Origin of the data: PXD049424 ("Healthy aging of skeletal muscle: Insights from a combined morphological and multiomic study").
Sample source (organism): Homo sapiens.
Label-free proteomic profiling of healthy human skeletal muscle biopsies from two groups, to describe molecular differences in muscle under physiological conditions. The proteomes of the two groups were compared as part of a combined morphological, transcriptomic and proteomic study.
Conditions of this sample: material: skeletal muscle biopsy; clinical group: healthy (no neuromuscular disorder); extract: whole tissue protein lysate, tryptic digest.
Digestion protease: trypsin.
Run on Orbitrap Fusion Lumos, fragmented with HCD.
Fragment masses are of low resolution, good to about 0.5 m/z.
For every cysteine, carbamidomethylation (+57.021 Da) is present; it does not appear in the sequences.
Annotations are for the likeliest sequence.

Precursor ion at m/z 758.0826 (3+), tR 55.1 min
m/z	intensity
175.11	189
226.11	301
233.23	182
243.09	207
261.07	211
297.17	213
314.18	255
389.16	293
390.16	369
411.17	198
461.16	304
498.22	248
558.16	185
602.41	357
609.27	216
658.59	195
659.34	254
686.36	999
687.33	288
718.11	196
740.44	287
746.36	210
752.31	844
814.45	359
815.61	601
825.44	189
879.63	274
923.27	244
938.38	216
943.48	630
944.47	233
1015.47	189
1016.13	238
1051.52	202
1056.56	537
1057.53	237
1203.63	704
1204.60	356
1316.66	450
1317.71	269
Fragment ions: 461.16 = y5, 686.36 = y7, 814.45 = y8, 943.48 = y9, 1056.56 = y10, 1203.63 = y11, 602.41 = y11++, 1316.66 = y12, 659.34 = y12++, 815.61 = y15++, 879.63 = y16++, 923.27 = y17++, 1015.47 = y19++, 243.09 = b2, 314.18 = b3, 609.27 = b11++, 297.17 = b3-NH3, 411.17 = b4-NH3, 498.22 = b5-NH3, 825.44 = b8-H2O, 938.38 = b9-H2O, 1051.52 = b10-H2O, 752.31 = prec-H2O+++, 687.33 = y7 13C, 944.47 = y9 13C, 1057.53 = y10 13C, 1204.60 = y11 13C, 1317.71 = y12 13C
Top candidate: QNANSQLSILFIEKPQGGTVK
ID confidence: very high
PTMs: none; Formula: C100H166N28O32; Monoisotopic mass: 2271.2223 Da; Mass error: +1.6 ppm; Bond coverage: 12 of 20; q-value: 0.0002; Source protein: Myosin-binding protein C, slow-type (MYBPC1, Q00872); Location: 50-70; Order not fixed by the main ion series: Q1-N2, L7-I9, P15-Q16, G17-K21